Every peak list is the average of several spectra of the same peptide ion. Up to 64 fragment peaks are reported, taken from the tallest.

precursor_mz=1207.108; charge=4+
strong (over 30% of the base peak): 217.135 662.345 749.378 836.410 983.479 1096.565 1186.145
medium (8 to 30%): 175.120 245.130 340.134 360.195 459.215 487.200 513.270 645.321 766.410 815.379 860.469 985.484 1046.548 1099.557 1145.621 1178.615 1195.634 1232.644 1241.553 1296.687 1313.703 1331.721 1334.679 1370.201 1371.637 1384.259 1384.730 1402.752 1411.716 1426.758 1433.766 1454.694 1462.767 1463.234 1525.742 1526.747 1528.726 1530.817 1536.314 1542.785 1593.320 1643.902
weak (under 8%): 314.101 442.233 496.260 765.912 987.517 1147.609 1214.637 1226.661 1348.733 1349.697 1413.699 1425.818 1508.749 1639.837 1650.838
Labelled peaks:
175.12 → y1 +R
662.35 → y5
749.38 → y6 +S
836.41 → y7 +S
983.48 → y8 +F
1096.57 → y9 +L
1195.63 → y10 +V
1296.69 → y11 +T
1411.72 → y12 +D
1526.75 → y13 +D
1639.84 → y14 +I
442.23 → b4
513.27 → b5 +A
860.47 → b8 +PIH
1046.55 → b9 +W
1145.62 → b10 +V
1232.64 → b11 +S
1331.72 → b12 +V
1402.75 → b13 +A
1530.82 → b14 +Q
765.91 → b14^2+
1643.90 → b15 +I
1384.73 → b26^2+
1462.77 → b28^2+ +VG
1536.31 → b29^2+ +F
645.32 → y5-17
1178.62 → y10-17
1214.64 → b11-18
1313.70 → b12-18
496.26 → internal PPMAV
766.41 → b14^2+ isotope
Candidate: LAEQAPIHWVSVAQIEN[Deamidated]SLAGRPPMAVGFDIDDTVLFSSPGFWR - fairly confident, 95%
Mods: deamidation on N17 | Theoretical neutral mass: 4824.4010 Da | Intensity explained: 65% | Bonds covered: 24 of 43 | From protein: Class B acid phosphatase (aphA, P0AE22) | Protein's organism: Escherichia coli | Residues the ladder does not order: L1-Q4, P6-H8, E16-A26, V27-G28, P40-W43

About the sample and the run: The sample material stems from Escherichia coli. Precursors were fragmented using HCD.